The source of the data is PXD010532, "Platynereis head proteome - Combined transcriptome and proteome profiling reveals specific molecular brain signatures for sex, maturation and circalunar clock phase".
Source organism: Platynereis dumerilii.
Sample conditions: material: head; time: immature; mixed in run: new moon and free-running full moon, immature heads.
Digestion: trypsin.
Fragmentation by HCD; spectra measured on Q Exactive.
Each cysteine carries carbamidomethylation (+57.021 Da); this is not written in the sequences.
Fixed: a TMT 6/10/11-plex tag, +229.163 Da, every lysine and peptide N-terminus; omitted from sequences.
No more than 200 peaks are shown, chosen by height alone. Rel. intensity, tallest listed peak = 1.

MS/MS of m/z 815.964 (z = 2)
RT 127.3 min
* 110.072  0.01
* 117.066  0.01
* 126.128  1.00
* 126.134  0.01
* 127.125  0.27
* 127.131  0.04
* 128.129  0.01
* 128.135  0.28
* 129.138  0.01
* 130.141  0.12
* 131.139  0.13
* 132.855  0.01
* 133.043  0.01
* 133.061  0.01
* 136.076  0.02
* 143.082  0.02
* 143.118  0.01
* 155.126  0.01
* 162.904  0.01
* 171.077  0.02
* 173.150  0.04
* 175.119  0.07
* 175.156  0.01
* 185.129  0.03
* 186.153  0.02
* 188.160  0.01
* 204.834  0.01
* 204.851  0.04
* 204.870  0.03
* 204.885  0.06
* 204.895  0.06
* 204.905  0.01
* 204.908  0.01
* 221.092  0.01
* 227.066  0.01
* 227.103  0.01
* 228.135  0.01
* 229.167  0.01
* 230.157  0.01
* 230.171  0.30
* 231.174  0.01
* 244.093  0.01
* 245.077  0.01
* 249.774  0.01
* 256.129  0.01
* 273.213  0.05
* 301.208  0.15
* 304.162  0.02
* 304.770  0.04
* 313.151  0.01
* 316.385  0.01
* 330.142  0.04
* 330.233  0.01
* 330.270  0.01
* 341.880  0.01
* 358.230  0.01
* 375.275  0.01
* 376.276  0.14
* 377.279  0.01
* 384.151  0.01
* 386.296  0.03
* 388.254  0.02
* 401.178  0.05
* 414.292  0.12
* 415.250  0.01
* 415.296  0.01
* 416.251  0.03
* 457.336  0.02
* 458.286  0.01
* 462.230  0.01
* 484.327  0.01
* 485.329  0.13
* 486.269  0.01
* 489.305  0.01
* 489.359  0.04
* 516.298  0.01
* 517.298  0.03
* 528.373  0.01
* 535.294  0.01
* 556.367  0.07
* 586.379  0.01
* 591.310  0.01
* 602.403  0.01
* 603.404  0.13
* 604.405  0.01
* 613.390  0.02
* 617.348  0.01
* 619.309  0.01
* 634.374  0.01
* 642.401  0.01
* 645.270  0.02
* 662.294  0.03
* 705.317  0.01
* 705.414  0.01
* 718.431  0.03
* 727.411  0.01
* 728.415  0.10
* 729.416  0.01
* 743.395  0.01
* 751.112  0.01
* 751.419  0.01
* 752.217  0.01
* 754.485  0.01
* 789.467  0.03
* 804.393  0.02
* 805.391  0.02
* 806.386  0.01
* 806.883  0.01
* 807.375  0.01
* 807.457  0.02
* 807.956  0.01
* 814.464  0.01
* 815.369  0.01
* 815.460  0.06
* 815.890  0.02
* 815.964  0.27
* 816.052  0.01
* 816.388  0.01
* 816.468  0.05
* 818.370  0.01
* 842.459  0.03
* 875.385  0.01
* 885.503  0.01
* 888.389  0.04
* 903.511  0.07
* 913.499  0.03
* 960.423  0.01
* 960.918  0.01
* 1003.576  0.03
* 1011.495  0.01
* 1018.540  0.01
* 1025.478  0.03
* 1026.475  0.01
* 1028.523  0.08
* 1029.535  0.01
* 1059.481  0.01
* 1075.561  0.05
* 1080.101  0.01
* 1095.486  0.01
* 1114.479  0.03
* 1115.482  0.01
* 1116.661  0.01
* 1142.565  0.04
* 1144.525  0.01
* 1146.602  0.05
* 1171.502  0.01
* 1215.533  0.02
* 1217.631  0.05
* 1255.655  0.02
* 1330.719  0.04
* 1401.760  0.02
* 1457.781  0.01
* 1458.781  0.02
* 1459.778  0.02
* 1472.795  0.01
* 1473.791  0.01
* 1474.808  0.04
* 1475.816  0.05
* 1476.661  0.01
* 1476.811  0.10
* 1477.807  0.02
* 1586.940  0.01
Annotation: reporter at 126.128 | reporter at 126.134 | reporter at 127.125 | reporter at 127.131 | reporter at 128.129 | reporter at 128.135 | reporter at 129.138 | reporter at 130.141 | reporter at 131.139 | internal AA at 143.082 | internal LA at 185.129 | internal NL at 228.135 | whole tag at 230.171 | whole tag isotope at 231.174 | internal AGD at 244.093 | a1 at 273.213 | b1 at 301.208 | y1 at 376.276 | y1 isotope at 377.279 | a2 at 386.296 | b2 at 414.292 | b2 isotope at 415.296 | a3 at 457.336 | b3 at 485.329 | y2 at 489.359 | a4 at 528.373 | b4 at 556.367 | y3-NH3 at 586.379 | y3 at 603.404 | y3 isotope at 604.405 | b5 at 613.390 | y4 at 718.431 | b6 at 728.415 | b6 isotope at 729.416 | y5 at 789.467 | precursor-NH3++ at 807.457 | precursor-NH3++ isotope at 807.956 | a7 at 814.464 | precursor++ at 815.964 | precursor++ isotope at 816.468 | b7 at 842.459 | y6-H2O at 885.503 | y6 at 903.511 | b8 at 913.499 | b9-NH3 at 1011.495 | y7 at 1018.540 | b9 at 1028.523 | b9 isotope at 1029.535 | y8 at 1075.561 | b10 at 1142.565 | y9 at 1146.602 | y10 at 1217.631 | b11 at 1255.655 | y11 at 1330.719
Putative IDs:
#1 ALAAGDNADNLK | 99%
Modified residues: only the fixed ones
Calculated monoisotopic mass: 1629.9092 Da
Explained intensity: 71%
Backbone bonds with an ion: 11 of 11
Neutral mass: 1629.913 Da
Residues the ladder does not order: none